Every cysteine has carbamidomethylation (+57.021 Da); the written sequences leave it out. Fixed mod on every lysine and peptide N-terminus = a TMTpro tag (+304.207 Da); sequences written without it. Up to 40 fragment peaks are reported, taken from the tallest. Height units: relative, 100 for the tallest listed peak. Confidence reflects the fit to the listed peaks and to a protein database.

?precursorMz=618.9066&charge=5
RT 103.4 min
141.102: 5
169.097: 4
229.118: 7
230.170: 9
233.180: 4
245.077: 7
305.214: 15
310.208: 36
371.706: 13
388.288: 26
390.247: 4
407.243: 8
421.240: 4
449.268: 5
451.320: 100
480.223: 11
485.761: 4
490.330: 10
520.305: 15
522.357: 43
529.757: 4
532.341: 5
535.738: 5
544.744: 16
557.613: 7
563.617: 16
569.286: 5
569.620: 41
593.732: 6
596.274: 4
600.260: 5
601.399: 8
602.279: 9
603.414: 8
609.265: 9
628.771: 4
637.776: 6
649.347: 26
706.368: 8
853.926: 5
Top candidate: GSAEGS(+79.97)S(+79.97)DEEGKLVIDEPAK (good, 90%)
Modifications: phosphorylation on S6 and phosphorylation on S7
Calculated mass: 3089.5029 Da
Precursor mass error: -2.0 ppm
Intensity explained: 56%
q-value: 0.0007
Observed mass: 3089.497 Da
Fragment matches:
| m/z | ion |
|---|---|
| 141.102 | int. PA-CO |
| 169.097 | int. PA |
| 229.118 | int. ID |
| 245.077 | int. DE |
| 305.214 | whole tag |
| 310.208 | y3++ |
| 449.268 | b2 |
| 451.320 | y1 |
| 490.330 | int. GK |
| 520.305 | b3 |
| 522.357 | y2 |
| 601.399 | y3-H2O |
| 603.414 | int. GKL |
| 649.347 | b4 |
| 706.368 | b5 |

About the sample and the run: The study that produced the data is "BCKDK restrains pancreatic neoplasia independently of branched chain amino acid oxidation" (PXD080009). The material is from Mus musculus. Sample conditions: material: pancreas tissue; extract: phosphopeptide enrichment (Fe-NTA). Protein digestion was performed with trypsin. The peptide ions were fragmented by HCD; the mass spectrometer was Orbitrap Fusion Lumos.